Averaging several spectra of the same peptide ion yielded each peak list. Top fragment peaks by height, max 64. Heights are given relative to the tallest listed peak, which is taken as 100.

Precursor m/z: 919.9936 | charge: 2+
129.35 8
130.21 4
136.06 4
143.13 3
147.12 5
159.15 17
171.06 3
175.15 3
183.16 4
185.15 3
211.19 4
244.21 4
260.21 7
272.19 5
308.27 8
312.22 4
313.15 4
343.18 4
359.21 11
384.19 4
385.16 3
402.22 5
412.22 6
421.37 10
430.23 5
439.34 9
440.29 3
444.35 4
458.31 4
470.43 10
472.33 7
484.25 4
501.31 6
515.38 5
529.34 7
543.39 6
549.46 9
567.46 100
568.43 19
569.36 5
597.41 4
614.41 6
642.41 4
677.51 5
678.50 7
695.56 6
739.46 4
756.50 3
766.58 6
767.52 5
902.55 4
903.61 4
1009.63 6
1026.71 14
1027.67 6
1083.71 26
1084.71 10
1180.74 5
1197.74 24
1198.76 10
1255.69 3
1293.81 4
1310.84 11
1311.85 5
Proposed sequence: VAN(deam)GWLNGPYAQPPILK
Estimated confidence: confident
Backbone bonds with an ion: 12 of 16 | Residues the ladder does not order: V1-A2, N3-G4, P9-Y10, P14-I15
Matched peaks:
* 136.06 = imm Y
* 143.13 = a2
* 147.12 = y1
* 159.15 = imm W
* 171.06 = b2
* 260.21 = y2
* 343.18 = b4
* 470.43 = y4
* 501.31 = a5
* 529.34 = b5
* 549.46 = y5-H2O
* 567.46 = y5
* 568.43 = y5 M+1
* 614.41 = a6
* 642.41 = b6
* 677.51 = y6-H2O
* 678.50 = y6-NH3
* 695.56 = y6
* 739.46 = b7-NH3
* 756.50 = b7
* 766.58 = y7
* 1009.63 = y9-NH3
* 1026.71 = y9
* 1027.67 = y9 M+1
* 1083.71 = y10
* 1084.71 = y10 M+1
* 1180.74 = y11-NH3
* 1197.74 = y11
* 1198.76 = y11 M+1
* 1255.69 = b12-NH3
* 1293.81 = y12-NH3
* 1310.84 = y12
* 1311.85 = y12 M+1

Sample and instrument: Derived from Zea mays. The fragments were produced by HCD. Low-resolution MS/MS; allow 0.5 m/z on fragment masses.